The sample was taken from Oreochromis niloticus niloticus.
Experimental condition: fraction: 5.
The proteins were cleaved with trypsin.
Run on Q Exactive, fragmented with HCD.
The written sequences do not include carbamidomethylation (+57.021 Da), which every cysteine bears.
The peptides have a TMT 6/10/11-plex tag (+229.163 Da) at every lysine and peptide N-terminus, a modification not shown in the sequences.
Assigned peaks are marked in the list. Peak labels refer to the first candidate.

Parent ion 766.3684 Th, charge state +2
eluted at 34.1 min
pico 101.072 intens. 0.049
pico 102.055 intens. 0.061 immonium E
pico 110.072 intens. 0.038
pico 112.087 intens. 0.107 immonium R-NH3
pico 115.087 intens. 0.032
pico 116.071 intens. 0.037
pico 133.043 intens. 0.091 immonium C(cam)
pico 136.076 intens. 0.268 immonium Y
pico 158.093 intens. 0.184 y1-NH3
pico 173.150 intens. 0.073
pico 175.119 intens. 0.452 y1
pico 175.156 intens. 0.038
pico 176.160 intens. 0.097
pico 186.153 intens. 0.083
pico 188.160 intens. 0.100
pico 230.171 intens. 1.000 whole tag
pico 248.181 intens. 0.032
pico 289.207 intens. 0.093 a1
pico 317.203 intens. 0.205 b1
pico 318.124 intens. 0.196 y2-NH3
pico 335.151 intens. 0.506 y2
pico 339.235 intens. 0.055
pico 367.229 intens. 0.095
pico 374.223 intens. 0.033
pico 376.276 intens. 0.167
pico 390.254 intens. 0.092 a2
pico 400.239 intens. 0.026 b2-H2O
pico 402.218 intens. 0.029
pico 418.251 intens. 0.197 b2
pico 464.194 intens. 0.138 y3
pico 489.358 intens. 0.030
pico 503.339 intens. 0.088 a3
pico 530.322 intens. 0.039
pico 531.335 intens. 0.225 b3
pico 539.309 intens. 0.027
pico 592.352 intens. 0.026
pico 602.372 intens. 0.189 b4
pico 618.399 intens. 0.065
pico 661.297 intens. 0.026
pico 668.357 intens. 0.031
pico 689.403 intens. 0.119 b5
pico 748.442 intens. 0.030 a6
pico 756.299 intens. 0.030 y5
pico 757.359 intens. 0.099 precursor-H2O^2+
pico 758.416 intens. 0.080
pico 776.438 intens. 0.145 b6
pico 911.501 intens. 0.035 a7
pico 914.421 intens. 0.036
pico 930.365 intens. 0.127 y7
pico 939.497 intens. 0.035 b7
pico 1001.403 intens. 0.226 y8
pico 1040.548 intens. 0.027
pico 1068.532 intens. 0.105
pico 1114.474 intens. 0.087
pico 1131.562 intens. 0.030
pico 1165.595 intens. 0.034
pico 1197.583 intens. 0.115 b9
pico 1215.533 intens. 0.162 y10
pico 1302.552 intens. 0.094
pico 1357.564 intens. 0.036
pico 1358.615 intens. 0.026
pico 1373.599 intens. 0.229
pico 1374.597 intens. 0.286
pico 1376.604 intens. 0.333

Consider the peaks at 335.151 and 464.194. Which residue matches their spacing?
gap=129.043; residue=glutamate (E); residue mass=129.043

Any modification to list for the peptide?
No, nothing to report.

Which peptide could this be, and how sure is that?
1. STIASSYEECR [firm]

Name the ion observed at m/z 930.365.
The m/z 930.365 peak is y7, meaning the last 7 residues (SSYEECR), charge 1+.

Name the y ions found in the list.
y1, y2, y3, y5, y7, y8 and y10.

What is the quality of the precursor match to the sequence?
The error is +2.3 ppm, given a calculated m/z of 766.3666.